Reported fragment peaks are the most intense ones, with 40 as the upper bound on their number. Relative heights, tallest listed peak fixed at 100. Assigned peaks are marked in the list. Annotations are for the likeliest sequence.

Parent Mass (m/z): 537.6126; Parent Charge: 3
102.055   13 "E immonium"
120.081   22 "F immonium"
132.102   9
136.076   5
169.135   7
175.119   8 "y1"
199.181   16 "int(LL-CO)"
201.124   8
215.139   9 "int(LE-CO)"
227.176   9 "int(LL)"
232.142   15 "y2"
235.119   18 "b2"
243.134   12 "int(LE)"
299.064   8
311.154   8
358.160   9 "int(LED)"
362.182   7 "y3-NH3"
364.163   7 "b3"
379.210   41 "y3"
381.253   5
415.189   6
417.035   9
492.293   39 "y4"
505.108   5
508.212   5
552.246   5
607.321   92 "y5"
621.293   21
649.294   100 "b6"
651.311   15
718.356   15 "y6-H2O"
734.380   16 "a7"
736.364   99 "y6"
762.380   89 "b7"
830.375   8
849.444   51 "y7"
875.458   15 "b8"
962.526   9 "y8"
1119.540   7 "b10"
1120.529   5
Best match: PHEDGLLLEDIFGR
Match confidence: 50%
Alternative assignments: PHEDGILLEDIFGR (prob. 50%)
Mass alone cannot separate the I and L versions.

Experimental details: Sample conditions: organism: Desulfofundulus kuznetsovii; strain: TPOSR; material: cells; genotype: wild type; treatment: electron donor: lactate (control); dose: 20 mM; time: mid-exponential phase; setting: 55 °C. Peptides were generated by digestion with trypsin. Precursors were fragmented using HCD; instrument: Orbitrap Exploris 480.